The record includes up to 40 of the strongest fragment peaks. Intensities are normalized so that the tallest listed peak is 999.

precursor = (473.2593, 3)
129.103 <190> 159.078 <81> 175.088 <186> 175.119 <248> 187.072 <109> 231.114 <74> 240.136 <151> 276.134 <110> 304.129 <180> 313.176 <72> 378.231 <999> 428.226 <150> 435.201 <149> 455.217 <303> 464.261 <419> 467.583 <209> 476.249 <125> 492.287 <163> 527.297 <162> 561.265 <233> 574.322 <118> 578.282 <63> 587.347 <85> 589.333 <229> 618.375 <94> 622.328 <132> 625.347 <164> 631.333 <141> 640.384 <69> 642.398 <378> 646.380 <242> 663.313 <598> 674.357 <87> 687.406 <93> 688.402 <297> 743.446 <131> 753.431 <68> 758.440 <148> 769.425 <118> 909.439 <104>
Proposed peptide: RYDIDLPRVDR (highly likely)
Modifications: none | Chemical formula: C61H100N20O19 | Theoretical neutral mass: 1416.7474 Da | Mass error: +6.1 ppm | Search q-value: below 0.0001 | Residues whose order the peaks leave open: Y2-D3, I4-D5, L6-D10
Ion assignments: y1 = 175.119; y5-NH3 2+ = 313.176; y6 2+ = 378.231; b7-H2O 2+ = 428.226; b3 = 435.201; precursor-NH3 3+ = 467.583; y8 2+ = 492.287; b10 2+ = 622.328; y5-NH3 = 625.347; y10 2+ = 631.333; b5 = 663.313

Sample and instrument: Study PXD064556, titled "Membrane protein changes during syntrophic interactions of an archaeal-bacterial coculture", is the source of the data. The study covers Nitratidesulfovibrio vulgaris str. Hildenborough and Methanococcus maripaludis S2. Experimental condition: material: whole cells; medium: CCMA medium, anaerobic, 37 °C; time: stationary phase. Digestion protease: trypsin. The instrument in this experiment was Orbitrap Exploris 480; ions were fragmented by HCD.